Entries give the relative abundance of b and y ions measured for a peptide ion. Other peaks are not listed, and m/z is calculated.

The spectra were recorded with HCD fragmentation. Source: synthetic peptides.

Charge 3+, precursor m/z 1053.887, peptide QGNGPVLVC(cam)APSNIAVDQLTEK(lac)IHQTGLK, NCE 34
1752.949 (25%) <y15>
1582.844 (36%) <y13>
1467.817 (24%) <y12>
1339.758 (17%) <y11>
1226.674 (95%) <y10>
1125.626 (34%) <y9>
1082.584 (21%) <y19²⁺>
996.584 (34%) <y8>
796.468 (42%) <y7>
765.425 (14%) <b8>
683.383 (100%) <y6>
666.357 (14%) <b7>
553.273 (12%) <b6>
546.325 (29%) <y5>
418.266 (32%) <y4>
357.152 (11%) <b4>
317.218 (17%) <y3>
260.197 (9%) <y2>
186.087 (20%) <b2>
147.113 (28%) <y1>

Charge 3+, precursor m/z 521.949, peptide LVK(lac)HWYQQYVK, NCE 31
1155.595 (1%) <b8>
1151.563 (11%) <y8>
1027.536 (5%) <b7>
1014.504 (27%) <y7>
899.477 (2%) <b6>
828.425 (12%) <y6>
736.414 (2%) <b5>
725.878 (25%) <y10²⁺>
709.367 (1%) <b10²⁺>
676.343 (35%) <y9²⁺>
665.362 (20%) <y5>
659.833 (1%) <b9²⁺>
578.301 (5%) <b8²⁺>
576.285 (17%) <y8²⁺>
550.335 (7%) <b4>
537.303 (12%) <y4>
514.272 (11%) <b7²⁺>
450.242 (3%) <b6²⁺>
413.276 (5%) <b3>
409.245 (22%) <y3>
333.184 (1%) <y5²⁺>
275.671 (2%) <b4²⁺>
246.181 (23%) <y2>
213.160 (15%) <b2>
147.113 (100%) <y1>

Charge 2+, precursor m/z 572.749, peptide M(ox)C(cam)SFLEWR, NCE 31
837.425 (100%) <y6>
784.300 (1%) <b6>
750.393 (55%) <y5>
655.258 (1%) <b5>
603.325 (54%) <y4>
490.241 (60%) <y3>
375.700 (2%) <y5²⁺>
361.198 (94%) <y2>
175.119 (87%) <y1>

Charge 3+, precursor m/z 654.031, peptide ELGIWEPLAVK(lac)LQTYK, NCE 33
1361.767 (3%) <y11>
1308.720 (1%) <b11>
1232.725 (43%) <y10>
1135.672 (16%) <y9>
1108.604 (5%) <b10>
1022.588 (81%) <y8>
1009.535 (11%) <b9>
951.551 (69%) <y7>
938.498 (7%) <b8>
859.480 (1%) <y14²⁺>
852.483 (100%) <y6>
825.414 (9%) <b7>
728.361 (43%) <b6>
711.406 (1%) <b12²⁺>
652.366 (78%) <y5>
616.866 (22%) <y10²⁺>
599.319 (14%) <b5>
568.340 (2%) <y9²⁺>
539.282 (38%) <y4>
511.798 (2%) <y8²⁺>
476.279 (11%) <y7²⁺>
426.745 (10%) <y6²⁺>
413.239 (11%) <b4>
411.224 (47%) <y3>
326.687 (1%) <y5²⁺>
310.176 (22%) <y2>
300.155 (22%) <b3>
243.134 (14%) <b2>
147.113 (20%) <y1>

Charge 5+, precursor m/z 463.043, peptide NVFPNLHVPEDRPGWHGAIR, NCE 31
948.469 (1%) <b16²⁺>
893.474 (5%) <y8>
870.458 (3%) <y15²⁺>
813.916 (19%) <y14²⁺>
796.421 (3%) <y7>
745.387 (12%) <y13²⁺>
739.400 (1%) <y6>
695.852 (100%) <y12²⁺>
651.006 (41%) <y17³⁺>
647.326 (12%) <y11²⁺>
618.655 (6%) <y16³⁺>
582.805 (14%) <y10²⁺>
580.641 (2%) <y15³⁺>
572.283 (2%) <b5>
553.320 (6%) <y5>
542.946 (9%) <y14³⁺>
497.260 (7%) <y13³⁺>
464.237 (67%) <y12³⁺>
447.241 (5%) <y8²⁺>
431.886 (1%) <y11³⁺>
416.262 (22%) <y4>
388.872 (16%) <y10³⁺>
361.187 (12%) <b3>
359.240 (1%) <y3>
350.530 (4%) <y9³⁺>
288.203 (7%) <y2>
277.164 (16%) <y5²⁺>
247.138 (6%) <y6³⁺>
214.119 (24%) <b2>
175.119 (33%) <y1>

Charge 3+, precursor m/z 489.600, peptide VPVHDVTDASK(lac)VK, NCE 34
1221.611 (3%) <b11>
1171.595 (19%) <y10>
1034.536 (65%) <y9>
1021.495 (3%) <b10>
934.463 (4%) <b9>
919.509 (35%) <y8>
863.426 (20%) <b8>
820.441 (75%) <y7>
748.399 (2%) <b7>
719.393 (94%) <y6>
684.362 (32%) <y12²⁺>
647.351 (18%) <b6>
635.836 (14%) <y11²⁺>
604.366 (88%) <y5>
586.301 (100%) <y10²⁺>
548.283 (78%) <b5>
533.329 (100%) <y4>
446.297 (36%) <y3>
433.256 (9%) <b4>
432.217 (6%) <b8²⁺>
374.703 (3%) <b7²⁺>
360.200 (2%) <y6²⁺>
324.179 (2%) <b6²⁺>
302.687 (3%) <y5²⁺>
296.197 (2%) <b3>
274.645 (27%) <b5²⁺>
246.181 (42%) <y2>
217.132 (3%) <b4²⁺>
197.128 (19%) <b2>
147.113 (54%) <y1>

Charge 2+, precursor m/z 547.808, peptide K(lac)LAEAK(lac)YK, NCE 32
894.493 (38%) <y7>
785.440 (8%) <b6>
781.409 (100%) <y6>
710.372 (15%) <y5>
581.329 (21%) <y4>
510.292 (6%) <y3>
447.750 (1%) <y7²⁺>
385.245 (26%) <b3>
314.207 (19%) <b2>
310.176 (14%) <y2>
147.113 (41%) <y1>

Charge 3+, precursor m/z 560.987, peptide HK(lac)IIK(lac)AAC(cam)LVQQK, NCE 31
1278.724 (6%) <b10>
1117.603 (1%) <y9>
775.413 (1%) <y6>
767.924 (1%) <b12²⁺>
764.466 (68%) <b5>
703.895 (1%) <b11²⁺>
639.866 (5%) <b10²⁺>
615.382 (2%) <y5>
564.350 (8%) <b4>
502.298 (4%) <y4>
451.266 (83%) <b3>
403.230 (25%) <y3>
382.737 (2%) <b5²⁺>
338.182 (19%) <b2>
308.195 (1%) <y5²⁺>
275.171 (54%) <y2>
147.113 (100%) <y1>
138.089 (2%) <y2²⁺>

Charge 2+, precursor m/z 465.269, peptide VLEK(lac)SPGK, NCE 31
830.462 (48%) <y7>
783.425 (2%) <b7>
717.378 (100%) <y6>
588.335 (26%) <y5>
415.735 (10%) <y7²⁺>
392.216 (2%) <b7²⁺>
388.219 (26%) <y4>
363.705 (6%) <b6²⁺>
359.193 (5%) <y6²⁺>
342.202 (2%) <b3>
301.187 (50%) <y3>
271.663 (1%) <b4²⁺>
213.160 (37%) <b2>
204.134 (7%) <y2>
147.113 (29%) <y1>

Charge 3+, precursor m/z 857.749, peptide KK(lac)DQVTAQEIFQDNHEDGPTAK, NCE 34
1600.724 (16%) <y14>
1471.681 (33%) <y13>
1358.597 (80%) <y12>
1213.642 (26%) <b10>
1211.529 (32%) <y11>
1100.558 (84%) <b9>
1083.470 (52%) <y10>
971.516 (24%) <b8>
968.443 (23%) <y9>
950.937 (26%) <y17²⁺>
854.400 (28%) <y8>
843.457 (40%) <b7>
772.420 (25%) <b6>
717.341 (36%) <y7>
679.802 (27%) <y12²⁺>
671.372 (43%) <b5>
588.299 (38%) <y6>
572.304 (14%) <b4>
550.783 (18%) <b9²⁺>
486.261 (14%) <b8²⁺>
473.272 (100%) <y5>
444.245 (22%) <b3>
427.704 (24%) <y8²⁺>
422.232 (15%) <b7²⁺>
416.250 (16%) <y4>
329.218 (23%) <b2>
218.150 (45%) <y2>
147.113 (70%) <y1>

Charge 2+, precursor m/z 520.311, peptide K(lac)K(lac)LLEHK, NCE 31
893.509 (15%) <b6>
839.499 (38%) <y6>
756.450 (18%) <b5>
639.382 (100%) <y5>
627.408 (19%) <b4>
526.298 (29%) <y4>
514.324 (46%) <b3>
447.258 (9%) <b6²⁺>
420.253 (5%) <y6²⁺>
413.214 (26%) <y3>
401.239 (71%) <b2>
320.195 (1%) <y5²⁺>
314.207 (3%) <b4²⁺>
284.172 (78%) <y2>
147.113 (57%) <y1>

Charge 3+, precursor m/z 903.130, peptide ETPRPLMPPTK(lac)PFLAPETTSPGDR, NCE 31
1748.940 (4%) <b15>
1587.801 (4%) <y14>
1417.751 (1%) <b12>
1387.685 (39%) <y13>
1320.698 (26%) <b11>
1290.632 (2%) <y12>
1143.564 (17%) <y11>
1120.582 (15%) <b10>
1112.570 (9%) <y20²⁺>
1064.043 (2%) <y19²⁺>
1030.480 (39%) <y10>
1019.534 (2%) <b9>
1007.501 (2%) <y18²⁺>
959.443 (100%) <y9>
941.981 (27%) <y17²⁺>
922.482 (3%) <b8>
893.455 (10%) <y16²⁺>
874.974 (12%) <b15²⁺>
862.390 (4%) <y8>
839.455 (6%) <b14²⁺>
825.429 (35%) <b7>
794.404 (1%) <y14²⁺>
782.913 (6%) <b13²⁺>
733.348 (14%) <y7>
709.379 (6%) <b12²⁺>
694.346 (10%) <y13²⁺>
660.853 (8%) <b11²⁺>
632.300 (14%) <y6>
581.304 (1%) <b5>
572.286 (10%) <y11²⁺>
531.252 (10%) <y5>
515.744 (3%) <y10²⁺>
484.251 (6%) <b4>
480.225 (27%) <y9²⁺>
461.744 (6%) <b8²⁺>
444.220 (15%) <y4>
413.218 (3%) <b7²⁺>
367.177 (5%) <y7²⁺>
328.150 (8%) <b3>
290.146 (1%) <y2>
266.130 (1%) <y5²⁺>
231.098 (8%) <b2>
175.119 (37%) <y1>

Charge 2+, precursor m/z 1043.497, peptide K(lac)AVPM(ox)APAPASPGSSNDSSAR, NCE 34
1471.677 (40%) <y16>
1400.640 (100%) <y15>
1303.587 (25%) <y14>
1232.550 (83%) <y13>
1064.460 (22%) <y11>
977.428 (52%) <y10>
858.386 (32%) <y18²⁺>
616.779 (19%) <y13²⁺>
420.220 (36%) <y4>
371.229 (33%) <b3>
272.160 (17%) <b2>
175.119 (12%) <y1>